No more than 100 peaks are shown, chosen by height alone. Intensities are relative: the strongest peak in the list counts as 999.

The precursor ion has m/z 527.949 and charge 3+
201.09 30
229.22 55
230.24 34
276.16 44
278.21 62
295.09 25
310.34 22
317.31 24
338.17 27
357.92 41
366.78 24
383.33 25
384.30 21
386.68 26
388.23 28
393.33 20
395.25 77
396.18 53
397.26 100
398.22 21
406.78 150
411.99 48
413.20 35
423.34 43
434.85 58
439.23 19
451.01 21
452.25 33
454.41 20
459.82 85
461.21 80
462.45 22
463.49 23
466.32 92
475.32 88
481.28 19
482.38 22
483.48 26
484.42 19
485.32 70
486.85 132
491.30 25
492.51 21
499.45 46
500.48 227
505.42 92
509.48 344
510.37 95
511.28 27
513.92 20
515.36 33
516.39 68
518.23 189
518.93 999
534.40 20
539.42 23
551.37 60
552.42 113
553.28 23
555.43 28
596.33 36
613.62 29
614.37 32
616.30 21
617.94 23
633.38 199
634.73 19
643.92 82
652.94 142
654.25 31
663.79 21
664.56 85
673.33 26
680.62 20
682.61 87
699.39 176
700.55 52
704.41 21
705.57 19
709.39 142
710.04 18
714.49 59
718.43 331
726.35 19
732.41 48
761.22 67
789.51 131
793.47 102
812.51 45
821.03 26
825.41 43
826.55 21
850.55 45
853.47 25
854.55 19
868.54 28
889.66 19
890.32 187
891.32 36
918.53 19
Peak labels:
  278.21 y2
  505.42 y4
  633.38 y5
  732.41 y6
  789.51 y7
  395.25 y7²⁺
  918.53 y8
  459.82 y8²⁺
  516.39 y9²⁺
  393.33 b3
  551.37 b5
  664.56 b6
  793.47 b7
  397.26 b7²⁺
  850.55 b8
  475.32 b9²⁺
  652.94 b12²⁺
  718.43 b13²⁺
  714.49 y6-H2O
  466.32 b9-H2O²⁺
  643.92 b12-H2O²⁺
  709.39 b13-H2O²⁺
Proposed peptide: KYTASIEGVQNIMK 99%
Mods: none | Calculated mass: 1580.8232 Da | Cleavages seen: 9 of 13 | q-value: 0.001 | Precursor neutral mass: 1580.825 Da

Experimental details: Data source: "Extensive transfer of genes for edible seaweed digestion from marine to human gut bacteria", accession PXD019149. Taxon: Bacteroides thetaiotaomicron. The protease used was trypsin. Instrument = LTQ Orbitrap Classic. The fragment scans are low resolution (about ±0.5 m/z).